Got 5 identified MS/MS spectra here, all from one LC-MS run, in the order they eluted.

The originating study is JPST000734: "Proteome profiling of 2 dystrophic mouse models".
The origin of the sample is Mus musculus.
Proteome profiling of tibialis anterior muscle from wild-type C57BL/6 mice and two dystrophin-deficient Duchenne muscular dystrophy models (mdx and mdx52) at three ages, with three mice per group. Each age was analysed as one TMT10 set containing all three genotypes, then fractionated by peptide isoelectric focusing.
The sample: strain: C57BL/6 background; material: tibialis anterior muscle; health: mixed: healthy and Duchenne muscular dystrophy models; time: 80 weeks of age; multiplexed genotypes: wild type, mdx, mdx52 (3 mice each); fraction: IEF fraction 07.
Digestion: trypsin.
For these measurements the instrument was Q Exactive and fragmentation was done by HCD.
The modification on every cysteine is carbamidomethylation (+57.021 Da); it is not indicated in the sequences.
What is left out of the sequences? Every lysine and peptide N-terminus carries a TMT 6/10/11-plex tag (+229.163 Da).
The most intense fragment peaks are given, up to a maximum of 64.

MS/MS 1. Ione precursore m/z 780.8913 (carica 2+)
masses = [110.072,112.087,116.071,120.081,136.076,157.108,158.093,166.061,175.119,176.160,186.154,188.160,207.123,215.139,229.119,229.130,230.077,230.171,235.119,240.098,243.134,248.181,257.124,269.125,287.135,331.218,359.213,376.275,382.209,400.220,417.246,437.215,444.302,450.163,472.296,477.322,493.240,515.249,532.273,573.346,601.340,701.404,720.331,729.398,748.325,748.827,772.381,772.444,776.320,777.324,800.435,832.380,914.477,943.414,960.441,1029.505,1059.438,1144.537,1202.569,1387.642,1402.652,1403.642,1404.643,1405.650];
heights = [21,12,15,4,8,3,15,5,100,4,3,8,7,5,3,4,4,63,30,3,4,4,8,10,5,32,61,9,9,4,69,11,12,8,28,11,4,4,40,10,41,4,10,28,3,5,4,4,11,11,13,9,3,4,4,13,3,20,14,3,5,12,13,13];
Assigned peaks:
  175.119 y1 +R
  417.246 y3 +LE
  532.273 y4 +D
  832.380 y7 +AND
  960.441 y8 +Q
  1202.569 y10 +LE
  359.213 b1 +E
  472.296 b2 +L
  601.340 b3 +E
  729.398 b4 +Q
  800.435 b5 +A
  914.477 b6 +N
  1029.505 b7 +D
  1144.537 b8 +D
  157.108 y1-H2O
  158.093 y1-NH3
  287.135 y2-NH3
  400.220 y3-NH3
  515.249 y4-NH3
  943.414 y8-NH3
  331.218 a1
  444.302 a2
  573.346 a3
  701.404 a4
  772.444 a5
  772.381 precursor-NH3(2+)
  215.139 internal-LE-CO
  229.119 internal-DL
  230.077 internal-ND
  243.134 internal-LE
  112.087 imm. R-NH3
  230.171 intact tag
Candidates:
#1 ELEQANDDLER, probability 0.99

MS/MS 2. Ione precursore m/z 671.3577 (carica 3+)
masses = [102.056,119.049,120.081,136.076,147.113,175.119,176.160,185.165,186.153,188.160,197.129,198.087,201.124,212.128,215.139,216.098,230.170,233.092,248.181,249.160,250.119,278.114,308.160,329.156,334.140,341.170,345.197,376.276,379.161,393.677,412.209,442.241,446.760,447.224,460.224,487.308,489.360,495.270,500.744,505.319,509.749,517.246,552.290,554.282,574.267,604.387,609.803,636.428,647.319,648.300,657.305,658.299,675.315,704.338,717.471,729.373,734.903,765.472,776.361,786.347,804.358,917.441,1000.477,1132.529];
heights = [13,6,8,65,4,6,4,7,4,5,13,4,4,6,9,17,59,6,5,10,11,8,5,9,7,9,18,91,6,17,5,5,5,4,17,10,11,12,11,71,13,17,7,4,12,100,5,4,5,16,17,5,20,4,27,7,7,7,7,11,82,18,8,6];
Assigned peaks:
  376.276 y1 +K
  505.319 y2 +E
  604.387 y3 +V
  717.471 y4 +I
  345.197 b1 +D
  460.224 b2 +D
  517.246 b3 +G
  574.267 b4 +G
  675.315 b5 +T
  804.358 b6 +E
  917.441 b7 +I
  1132.529 b9 +TN
  487.308 y2-H2O
  657.305 b5-H2O
  786.347 b6-H2O
  1000.477 b8-H2O
  647.319 a5
  776.361 a6
  197.129 internal-IT-H2O
  198.087 internal-TN-H2O
  215.139 internal-IT
  216.098 internal-TN
  250.119 internal-NY-CO
  278.114 internal-NY
  379.161 internal-TNY
  102.056 imm. E
  136.076 imm. Y
  230.170 intact tag
Candidates:
#1 DDGGTEITNYIVEK, probability 0.99

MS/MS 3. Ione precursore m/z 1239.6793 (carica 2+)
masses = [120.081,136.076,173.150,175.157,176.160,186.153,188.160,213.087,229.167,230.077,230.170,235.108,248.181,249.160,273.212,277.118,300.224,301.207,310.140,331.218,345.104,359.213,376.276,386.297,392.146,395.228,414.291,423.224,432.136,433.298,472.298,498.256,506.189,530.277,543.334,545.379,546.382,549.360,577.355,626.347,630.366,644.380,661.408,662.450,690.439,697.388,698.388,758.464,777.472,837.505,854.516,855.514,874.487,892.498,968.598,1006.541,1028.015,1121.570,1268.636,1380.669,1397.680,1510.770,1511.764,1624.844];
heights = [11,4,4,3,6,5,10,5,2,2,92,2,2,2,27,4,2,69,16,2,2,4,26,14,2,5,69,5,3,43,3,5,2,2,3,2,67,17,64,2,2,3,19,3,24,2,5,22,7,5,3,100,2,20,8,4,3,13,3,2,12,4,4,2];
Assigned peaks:
  376.276 y1 +K
  433.298 y2 +G
  546.382 y3 +I
  661.408 y4 +D
  758.464 y5 +P
  855.514 y6 +P
  968.598 y7 +L
  301.207 b1 +A
  414.291 b2 +L
  577.355 b3 +Y
  690.439 b4 +L
  777.472 b5 +S
  892.498 b6 +D
  1006.541 b7 +N
  1121.570 b8 +D
  1268.636 b9 +F
  1397.680 b10 +E
  1510.770 b11 +I
  644.380 y4-NH3
  837.505 y6-H2O
  874.487 b6-H2O
  273.212 a1
  386.297 a2
  549.360 a3
  213.087 internal-PD
  230.077 internal-DN
  277.118 internal-FE
  310.140 internal-PPD
  345.104 internal-DND
  392.146 internal-DFE
  423.224 internal-LPPD
  432.136 internal-SDND
  506.189 internal-NDFE
  120.081 imm. F
  136.076 imm. Y
  230.170 intact tag
  1511.764 b11 M+1
Candidates:
#1 ALYLSDNDFEILPPDIGK, probability 0.99

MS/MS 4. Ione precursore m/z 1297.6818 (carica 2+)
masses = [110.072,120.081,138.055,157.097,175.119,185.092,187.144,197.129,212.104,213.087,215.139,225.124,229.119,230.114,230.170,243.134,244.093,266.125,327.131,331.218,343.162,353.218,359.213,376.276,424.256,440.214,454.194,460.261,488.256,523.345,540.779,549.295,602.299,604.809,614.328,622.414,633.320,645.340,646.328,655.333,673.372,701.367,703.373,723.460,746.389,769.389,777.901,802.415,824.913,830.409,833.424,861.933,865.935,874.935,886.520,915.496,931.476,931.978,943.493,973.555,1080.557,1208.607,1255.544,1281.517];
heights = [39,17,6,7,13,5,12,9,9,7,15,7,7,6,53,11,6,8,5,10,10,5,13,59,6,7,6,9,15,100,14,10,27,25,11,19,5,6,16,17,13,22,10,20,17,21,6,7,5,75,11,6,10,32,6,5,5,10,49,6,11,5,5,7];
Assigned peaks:
  359.213 b1 +E
  488.256 b2 +E
  602.299 b3 +N
  701.367 b4 +V
  830.409 b5 +E
  943.493 b6 +I
  1080.557 b7 +H
  1208.607 b8 +Q
  769.389 b11(2+) +TLD
  833.424 b12(2+) +Q
  229.119 y2-NH3
  343.162 y3-NH3
  824.913 b12-NH3(2+)
  874.935 b13-H2O(2+)
  931.476 b14-H2O(2+)
  931.978 b14-NH3(2+)
  331.218 a1
  460.261 a2
  673.372 a4
  802.415 a5
  915.496 a6
  110.072 imm. H
  230.170 intact tag
Candidates:
#1 EENVEIHQTLDQTLLELNNL, probability 0.99

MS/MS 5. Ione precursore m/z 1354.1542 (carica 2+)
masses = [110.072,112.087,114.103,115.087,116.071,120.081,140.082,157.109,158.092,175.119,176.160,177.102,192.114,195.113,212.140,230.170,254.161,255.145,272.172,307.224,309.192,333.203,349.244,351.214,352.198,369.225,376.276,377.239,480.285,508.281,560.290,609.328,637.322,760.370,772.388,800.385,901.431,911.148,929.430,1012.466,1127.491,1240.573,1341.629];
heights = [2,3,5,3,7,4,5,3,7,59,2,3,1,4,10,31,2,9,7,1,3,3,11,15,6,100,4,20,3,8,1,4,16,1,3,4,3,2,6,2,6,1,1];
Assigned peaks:
  175.119 y1 +R
  272.172 y2 +P
  369.225 y3 +P
  377.239 b1 +F
  508.281 b2 +M
  637.322 b3 +E
  800.385 b4 +Y
  929.430 b5 +E
  157.109 y1-H2O
  158.092 y1-NH3
  254.161 y2-H2O
  255.145 y2-NH3
  351.214 y3-H2O
  352.198 y3-NH3
  1012.466 b6-CH4SO
  1127.491 b7-CH4SO
  1240.573 b8-CH4SO
  1341.629 b9-CH4SO
  349.244 a1
  480.285 a2
  609.328 a3
  772.388 a4
  901.431 a5
  195.113 internal-PP
  112.087 imm. R-NH3
  120.081 imm. F
  230.170 intact tag
Candidates:
#1 FMEYEM[Oxidation]DLTFVGVVGM[Oxidation]LDPPR, probability 0.90